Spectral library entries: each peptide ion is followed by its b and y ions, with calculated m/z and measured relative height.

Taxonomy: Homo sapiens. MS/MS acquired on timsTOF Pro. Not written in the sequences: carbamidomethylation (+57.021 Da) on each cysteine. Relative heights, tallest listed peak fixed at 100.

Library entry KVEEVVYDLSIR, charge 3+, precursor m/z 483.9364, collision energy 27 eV
288.203	17 [y2]
375.235	19 [y3]
486.256	17 [b4]
488.319	57 [y4]
585.324	35 [b5]
603.346	100 [y5]
684.393	16 [b6]
766.409	49 [y6]
847.456	8 [b7]
865.478	19 [y7]
962.483	11 [b8]

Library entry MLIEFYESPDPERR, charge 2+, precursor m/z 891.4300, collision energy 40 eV
331.220	100 [y2]
557.315	50 [y4]
634.327	93 [b5]
856.427	27 [y7]
926.433	45 [b7]
985.470	80 [y8]
1013.465	21 [b8]

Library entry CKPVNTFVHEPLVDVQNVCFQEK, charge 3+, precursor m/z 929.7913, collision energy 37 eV
289.133	34 [b2]
404.214	49 [y3]
526.745	38 [y8^2]
606.795	31 [b10^2]
711.313	39 [y5]
711.864	6 [b12^2]
761.398	51 [b13^2]
788.395	39 [y13^2]
810.381	49 [y6]
818.911	52 [b14^2]
868.445	31 [b15^2]
924.424	38 [y7]
932.475	49 [b16^2]
1052.483	100 [y8]
1151.551	41 [y9]
1152.060	27 [y19^2]
1250.120	25 [y21^2]
1266.578	23 [y10]

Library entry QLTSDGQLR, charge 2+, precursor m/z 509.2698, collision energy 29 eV
288.203	64 [y2]
473.283	44 [y4]
588.310	52 [y5]
675.342	58 [y6]
776.390	100 [y7]
889.474	37 [y8]

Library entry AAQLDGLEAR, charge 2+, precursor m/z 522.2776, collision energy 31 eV
246.156	44 [y2]
271.140	26 [b3]
375.199	18 [y3]
488.283	46 [y4]
499.251	26 [b5]
545.304	75 [y5]
660.331	77 [y6]
773.415	100 [y7]
798.399	25 [b8]
901.474	23 [y8]
972.511	16 [y9]

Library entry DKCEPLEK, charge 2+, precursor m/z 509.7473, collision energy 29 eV
244.129	23 [b2]
276.155	15 [y2]
389.239	21 [y3]
404.160	14 [b3]
486.292	61 [y4]
533.202	23 [b4]
615.335	29 [y5]
630.255	18 [b5]
743.339	15 [b6]
775.365	100 [y6]
872.382	11 [b7]

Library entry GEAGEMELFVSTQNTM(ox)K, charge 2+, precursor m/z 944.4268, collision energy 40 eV
315.130	100 [b4]
395.196	51 [y3]
444.173	71 [b5]
575.213	49 [b6]
637.297	42 [y5]
704.256	63 [b7]
738.345	46 [y6]
825.377	67 [y7]
924.445	70 [y8]
1071.514	27 [y9]
1184.598	41 [y10]
1313.641	31 [y11]

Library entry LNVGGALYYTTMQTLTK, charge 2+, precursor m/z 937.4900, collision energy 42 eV
228.134	75 [b2]
462.292	60 [y4]
512.283	86 [b6]
590.351	100 [y5]
625.367	78 [b7]
721.391	36 [y6]
788.430	33 [b8]
822.439	20 [y7]
923.487	86 [y8]
951.493	27 [b9]
1086.550	55 [y9]
1249.613	75 [y10]
1362.697	33 [y11]
1433.734	45 [y12]
1547.777	47 [y14]

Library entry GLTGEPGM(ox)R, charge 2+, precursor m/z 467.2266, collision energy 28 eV
458.225	54 [b5]
476.229	66 [y4]
605.271	74 [y5]
662.293	100 [y6]
763.340	51 [y7]

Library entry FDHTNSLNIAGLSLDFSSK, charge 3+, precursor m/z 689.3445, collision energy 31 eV
468.245	72 [y4]
521.751	89 [b9^2]
585.781	100 [b11^2]
685.839	85 [b13^2]
696.356	33 [y6]
702.284	85 [b6]
783.388	87 [y7]
783.412	61 [y15^2]
896.472	40 [y8]
929.411	94 [b8]
953.494	78 [y9]
1024.531	57 [y10]
1042.495	26 [b9]

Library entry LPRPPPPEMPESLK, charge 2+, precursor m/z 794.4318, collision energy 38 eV
347.229	63 [y3]
367.245	33 [b3]
476.271	48 [y4]
573.324	100 [y5]
658.404	57 [b6]
704.365	54 [y6]
884.499	48 [b8]
930.460	18 [y8]
1015.539	54 [b9]
1221.618	16 [y11]
1241.635	33 [b11]
1328.667	48 [b12]
1377.719	20 [y12]

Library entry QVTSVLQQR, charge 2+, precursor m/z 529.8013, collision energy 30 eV
431.236	26 [y3]
544.320	100 [y4]
643.389	26 [y5]
730.421	50 [y6]
831.468	29 [y7]
930.537	31 [y8]

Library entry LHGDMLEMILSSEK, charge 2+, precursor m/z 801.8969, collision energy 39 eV
251.150	50 [b2]
363.187	44 [y3]
423.199	68 [b4]
450.219	60 [y4]
554.239	62 [b5]
563.304	48 [y5]
667.323	100 [b6]
676.388	94 [y6]
796.366	6 [b7]
807.428	67 [y7]
927.406	36 [b8]
936.471	56 [y8]
1040.490	30 [b9]
1049.555	24 [y9]
1153.574	33 [b10]
1180.595	44 [y10]
1240.606	28 [b11]
1295.622	30 [y11]
1327.638	18 [b12]
1352.644	21 [y12]

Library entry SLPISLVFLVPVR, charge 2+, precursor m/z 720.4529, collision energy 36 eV
298.176	52 [b3]
371.240	96 [y3]
411.260	71 [b4]
470.309	50 [y4]
583.393	71 [y5]
710.445	70 [b7]
730.461	100 [y6]
829.529	53 [y7]
942.614	32 [y8]
1029.646	79 [y9]
1239.782	32 [y11]